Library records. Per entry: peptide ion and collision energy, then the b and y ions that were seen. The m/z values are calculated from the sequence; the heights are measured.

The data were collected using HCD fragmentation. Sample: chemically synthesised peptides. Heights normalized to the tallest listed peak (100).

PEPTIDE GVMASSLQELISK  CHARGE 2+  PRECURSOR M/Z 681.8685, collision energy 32
<peaks>
m/z:147.11; i:14; ann:y1
m/z:157.10; i:35; ann:b2
m/z:234.14; i:68; ann:y2
m/z:288.14; i:82; ann:b3
m/z:347.23; i:32; ann:y3
m/z:359.17; i:18; ann:b4
m/z:415.75; i:2; ann:y7²⁺
m/z:446.21; i:7; ann:b5
m/z:460.31; i:26; ann:y4
m/z:502.78; i:2; ann:y9²⁺
m/z:533.24; i:3; ann:b6
m/z:538.30; i:2; ann:y10²⁺
m/z:589.36; i:24; ann:y5
m/z:603.82; i:4; ann:y11²⁺
m/z:646.32; i:1; ann:b7
m/z:717.41; i:35; ann:y6
m/z:830.50; i:27; ann:y7
m/z:903.42; i:2; ann:b9
m/z:917.53; i:43; ann:y8
m/z:1004.56; i:100; ann:y9
m/z:1016.51; i:2; ann:b10
m/z:1075.60; i:68; ann:y10
m/z:1206.64; i:24; ann:y11
</peaks>

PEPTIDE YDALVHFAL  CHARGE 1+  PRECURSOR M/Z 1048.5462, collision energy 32
<peaks>
m/z:279.10; i:25; ann:b2
m/z:350.13; i:80; ann:b3
m/z:463.22; i:45; ann:b4
m/z:487.27; i:100; ann:y4
m/z:562.29; i:25; ann:b5
m/z:586.33; i:15; ann:y5
m/z:699.35; i:96; ann:b6
m/z:770.46; i:6; ann:y7
m/z:846.41; i:65; ann:b7
m/z:917.45; i:30; ann:b8
</peaks>

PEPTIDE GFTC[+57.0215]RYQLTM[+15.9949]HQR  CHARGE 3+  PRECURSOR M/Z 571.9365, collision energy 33
<peaks>
m/z:175.12; i:26; ann:y1
m/z:205.10; i:25; ann:b2
m/z:220.62; i:10; ann:y3²⁺
m/z:294.14; i:3; ann:y4²⁺
m/z:303.18; i:17; ann:y2
m/z:306.14; i:7; ann:b3
m/z:344.66; i:9; ann:y5²⁺
m/z:393.17; i:5; ann:b6²⁺
m/z:440.24; i:24; ann:y3
m/z:457.20; i:4; ann:b7²⁺
m/z:587.27; i:15; ann:y4
m/z:622.28; i:6; ann:b5
m/z:624.82; i:4; ann:y9²⁺
m/z:688.32; i:27; ann:y5
m/z:704.83; i:38; ann:y10²⁺
m/z:755.36; i:100; ann:y11²⁺
m/z:785.34; i:7; ann:b6
m/z:801.40; i:9; ann:y6
m/z:913.40; i:23; ann:b7
m/z:929.46; i:3; ann:y7
m/z:1026.48; i:9; ann:b8
</peaks>

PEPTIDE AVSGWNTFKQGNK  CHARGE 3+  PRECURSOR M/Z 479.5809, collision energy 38
<peaks>
m/z:147.11; i:100; ann:y1
m/z:171.11; i:71; ann:b2
m/z:258.14; i:25; ann:b3
m/z:261.16; i:20; ann:y2
m/z:318.18; i:28; ann:y3
m/z:446.24; i:46; ann:y4
m/z:468.75; i:16; ann:y8²⁺
m/z:574.33; i:35; ann:y5
m/z:590.30; i:12; ann:y10²⁺
m/z:633.81; i:13; ann:y11²⁺
m/z:721.40; i:38; ann:y6
m/z:822.45; i:49; ann:y7
m/z:936.49; i:46; ann:y8
</peaks>

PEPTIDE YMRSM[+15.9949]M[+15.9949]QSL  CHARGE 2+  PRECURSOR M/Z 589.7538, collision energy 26
<peaks>
m/z:132.10; i:15; ann:y1
m/z:219.13; i:50; ann:y2
m/z:295.11; i:11; ann:b2
m/z:343.14; i:4; ann:b5²⁺
m/z:347.19; i:8; ann:y3
m/z:416.66; i:21; ann:b6²⁺
m/z:451.21; i:23; ann:b3
m/z:480.69; i:57; ann:b7²⁺
m/z:494.23; i:7; ann:y4
m/z:524.21; i:100; ann:b8²⁺
m/z:538.24; i:6; ann:b4
m/z:685.28; i:29; ann:b5
m/z:728.30; i:4; ann:y6
m/z:832.32; i:43; ann:b6
m/z:884.40; i:28; ann:y7
m/z:960.37; i:63; ann:b7
m/z:1015.44; i:8; ann:y8
m/z:1047.41; i:17; ann:b8
</peaks>

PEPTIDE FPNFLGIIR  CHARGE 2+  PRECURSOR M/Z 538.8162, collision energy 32
<peaks>
m/z:175.12; i:13; ann:y1
m/z:245.13; i:14; ann:b2
m/z:288.20; i:6; ann:y2
m/z:359.17; i:26; ann:b3
m/z:401.29; i:6; ann:y3
m/z:416.76; i:1; ann:y7²⁺
m/z:458.31; i:71; ann:y4
m/z:465.28; i:95; ann:y8²⁺
m/z:506.24; i:5; ann:b4
m/z:571.39; i:53; ann:y5
m/z:718.46; i:58; ann:y6
m/z:832.50; i:100; ann:y7
m/z:929.56; i:23; ann:y8
</peaks>

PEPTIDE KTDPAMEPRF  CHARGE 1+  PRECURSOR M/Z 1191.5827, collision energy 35
<peaks>
m/z:345.18; i:1; ann:b3
m/z:419.24; i:26; ann:y3
m/z:513.27; i:1; ann:b5
m/z:548.28; i:1; ann:y4
m/z:644.31; i:1; ann:b6
m/z:679.32; i:1; ann:y5
m/z:773.35; i:3; ann:b7
m/z:847.41; i:100; ann:y7
m/z:962.44; i:1; ann:y8
m/z:1026.50; i:1; ann:b9
</peaks>

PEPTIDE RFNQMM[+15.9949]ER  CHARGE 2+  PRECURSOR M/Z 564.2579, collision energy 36
<peaks>
m/z:175.12; i:100; ann:y1
m/z:304.16; i:4; ann:y2
m/z:418.22; i:7; ann:b3
m/z:546.28; i:24; ann:b4
m/z:677.32; i:15; ann:b5
m/z:824.34; i:4; ann:y6
m/z:824.35; i:4; ann:b6
m/z:953.40; i:5; ann:b7
m/z:971.41; i:4; ann:y7
</peaks>

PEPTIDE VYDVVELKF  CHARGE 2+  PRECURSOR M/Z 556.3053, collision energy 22
<peaks>
m/z:166.09; i:16; ann:y1
m/z:263.14; i:37; ann:b2
m/z:294.18; i:9; ann:y2
m/z:378.17; i:24; ann:b3
m/z:407.27; i:7; ann:y3
m/z:473.77; i:6; ann:b8²⁺
m/z:477.23; i:13; ann:b4
m/z:506.77; i:3; ann:y8²⁺
m/z:536.31; i:11; ann:y4
m/z:576.30; i:7; ann:b5
m/z:635.38; i:28; ann:y5
m/z:705.35; i:8; ann:b6
m/z:734.44; i:15; ann:y6
m/z:818.43; i:14; ann:b7
m/z:849.47; i:100; ann:y7
m/z:946.52; i:7; ann:b8
m/z:1012.53; i:25; ann:y8
</peaks>

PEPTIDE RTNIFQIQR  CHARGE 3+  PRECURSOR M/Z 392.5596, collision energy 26
<peaks>
m/z:175.12; i:16; ann:y1
m/z:208.63; i:2; ann:y3²⁺
m/z:303.18; i:16; ann:y2
m/z:316.68; i:2; ann:b5²⁺
m/z:346.20; i:4; ann:y5²⁺
m/z:372.20; i:48; ann:b3
m/z:416.26; i:50; ann:y3
m/z:485.28; i:100; ann:b4
m/z:544.32; i:84; ann:y4
m/z:632.35; i:19; ann:b5
m/z:691.39; i:20; ann:y5
m/z:760.41; i:8; ann:b6
</peaks>